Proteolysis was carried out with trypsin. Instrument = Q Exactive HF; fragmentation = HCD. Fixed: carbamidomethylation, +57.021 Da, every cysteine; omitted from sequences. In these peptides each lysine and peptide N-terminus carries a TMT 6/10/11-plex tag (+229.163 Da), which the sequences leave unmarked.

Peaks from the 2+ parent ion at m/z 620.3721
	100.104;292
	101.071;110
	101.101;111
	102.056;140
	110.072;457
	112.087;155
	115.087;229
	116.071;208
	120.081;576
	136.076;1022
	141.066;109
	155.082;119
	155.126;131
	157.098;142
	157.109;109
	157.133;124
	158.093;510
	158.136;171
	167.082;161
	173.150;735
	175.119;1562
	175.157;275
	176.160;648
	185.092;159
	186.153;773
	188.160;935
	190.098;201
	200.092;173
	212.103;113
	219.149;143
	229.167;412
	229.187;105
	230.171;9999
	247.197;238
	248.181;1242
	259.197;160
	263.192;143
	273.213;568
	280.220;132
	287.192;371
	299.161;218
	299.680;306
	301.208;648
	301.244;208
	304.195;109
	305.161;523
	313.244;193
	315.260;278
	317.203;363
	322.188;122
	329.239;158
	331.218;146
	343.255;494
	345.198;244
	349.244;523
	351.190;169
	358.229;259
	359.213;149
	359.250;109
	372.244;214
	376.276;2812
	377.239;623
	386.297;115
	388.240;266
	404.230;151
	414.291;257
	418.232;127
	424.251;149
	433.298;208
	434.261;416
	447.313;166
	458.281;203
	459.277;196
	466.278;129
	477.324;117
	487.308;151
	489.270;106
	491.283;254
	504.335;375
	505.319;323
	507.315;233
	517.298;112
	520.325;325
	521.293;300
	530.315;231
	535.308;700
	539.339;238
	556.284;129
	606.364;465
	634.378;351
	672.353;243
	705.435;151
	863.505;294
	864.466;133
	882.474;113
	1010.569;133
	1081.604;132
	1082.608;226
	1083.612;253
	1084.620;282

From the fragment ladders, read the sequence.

The precursor at m/z 620.3721, charge 2+, has a neutral mass of 1238.730 Da.

y ions, from the C-terminus, starting at water plus a proton (19.018):
y1 376.276: +357.258 = K(+229.16)
y2 505.319: +129.043 = E
y3 606.364: +101.045 = T
y4 705.435: +99.071 = V
y6 863.505: +158.070 = possibly A + S, or G + T
From the final y ion to the whole peptide (MH+): 376.23 = F with the terminal +229.16

b series read N-terminus first; origin at a proton (1.007):
b1 377.239: +376.232 = F with the terminal +229.16
b2 434.261: +57.022 = G
b3 535.308: +101.047 = T
b4 634.378: +99.070 = V
b6 864.466: +230.088 = possibly E + T
Subtracting water and the last b ion from MH+: 357.26 = K(+229.16)

Answer: the peptide is FGTVTEK, with calculated mass 1238.728 Da.

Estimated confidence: very strong, 99%
Fragment annotation:
102.056  immonium E
120.081  immonium F
230.171  tag ion
349.244  a1
359.250  y1-NH3
376.276  y1
377.239  b1
434.261  b2
487.308  y2-H2O
505.319  y2
507.315  a3
517.298  b3-H2O
535.308  b3
606.364  y3
634.378  b4
705.435  y4
863.505  y6
864.466  b6